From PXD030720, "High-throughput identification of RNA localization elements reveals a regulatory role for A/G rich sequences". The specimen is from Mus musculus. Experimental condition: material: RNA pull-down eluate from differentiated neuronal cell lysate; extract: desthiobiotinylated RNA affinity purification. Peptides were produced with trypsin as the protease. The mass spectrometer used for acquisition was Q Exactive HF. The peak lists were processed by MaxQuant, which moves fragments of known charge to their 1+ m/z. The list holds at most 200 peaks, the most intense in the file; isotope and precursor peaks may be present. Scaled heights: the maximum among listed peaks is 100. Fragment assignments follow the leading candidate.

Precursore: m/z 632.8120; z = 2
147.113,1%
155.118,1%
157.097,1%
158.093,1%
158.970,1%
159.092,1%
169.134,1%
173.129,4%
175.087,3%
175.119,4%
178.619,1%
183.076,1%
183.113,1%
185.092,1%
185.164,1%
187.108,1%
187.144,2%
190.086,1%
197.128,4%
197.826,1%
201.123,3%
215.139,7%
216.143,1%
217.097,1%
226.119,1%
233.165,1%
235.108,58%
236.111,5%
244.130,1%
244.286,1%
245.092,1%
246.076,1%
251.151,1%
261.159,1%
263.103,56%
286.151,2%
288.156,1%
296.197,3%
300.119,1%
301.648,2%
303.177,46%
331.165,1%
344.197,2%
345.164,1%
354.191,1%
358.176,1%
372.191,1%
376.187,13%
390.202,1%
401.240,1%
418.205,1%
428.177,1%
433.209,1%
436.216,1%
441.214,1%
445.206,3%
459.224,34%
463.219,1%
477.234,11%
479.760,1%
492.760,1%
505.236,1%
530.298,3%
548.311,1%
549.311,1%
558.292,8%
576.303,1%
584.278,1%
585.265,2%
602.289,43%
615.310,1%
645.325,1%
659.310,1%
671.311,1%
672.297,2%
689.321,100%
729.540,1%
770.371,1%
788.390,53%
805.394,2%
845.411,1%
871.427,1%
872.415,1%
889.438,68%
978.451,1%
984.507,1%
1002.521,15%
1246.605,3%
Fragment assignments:
175.12: y1 +R
303.18: y2 +Q
418.21: y3 +D
505.24: y4 +S
602.29: y5 +P
301.65: y5++
689.32: y6 +S
345.16: y6++
788.39: y7 +V
889.44: y8 +T
1002.52: y9 +L
263.10: b2 +DF
376.19: b3 +L
477.23: b4 +T
576.30: b5 +V
158.09: y1-NH3
286.15: y2-NH3
584.28: y5-H2O
585.27: y5-NH3
671.31: y6-H2O
672.30: y6-NH3
871.43: y8-H2O
872.42: y8-NH3
436.22: y8-H2O++
984.51: y9-H2O
492.76: y9-H2O++
245.09: b2-H2O
358.18: b3-H2O
459.22: b4-H2O
558.29: b5-H2O
645.33: b6-H2O
235.11: a2
548.31: a5
157.10: internal-SP-CO
173.13: internal-TV-CO
183.11: internal-TV-H2O
185.09: internal-SP
187.11: internal-VS
187.14: internal-LT-CO
197.13: internal-LT-H2O
201.12: internal-TV
215.14: internal-LT
233.17: internal-FL-CO
261.16: internal-FL
288.16: internal-TVS
300.12: internal-PSD
401.24: internal-LTVS
428.18: internal-PSDQ
216.14: internal-LT isotope
236.11: a2 isotope
Sequences that fit:
* DFLTVSPSDQR 99%
Modified residues: none; Formula: C54H85N15O20; Precursor error: -0.1 ppm; Share of listed intensity explained: 94%; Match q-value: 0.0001; Protein match: 28S rRNA (cytosine-C(5))-methyltransferase (Nsun5, Q8K4F6); Position in protein: 285-295; Species: Mus musculus; Measured neutral mass: 1263.609 Da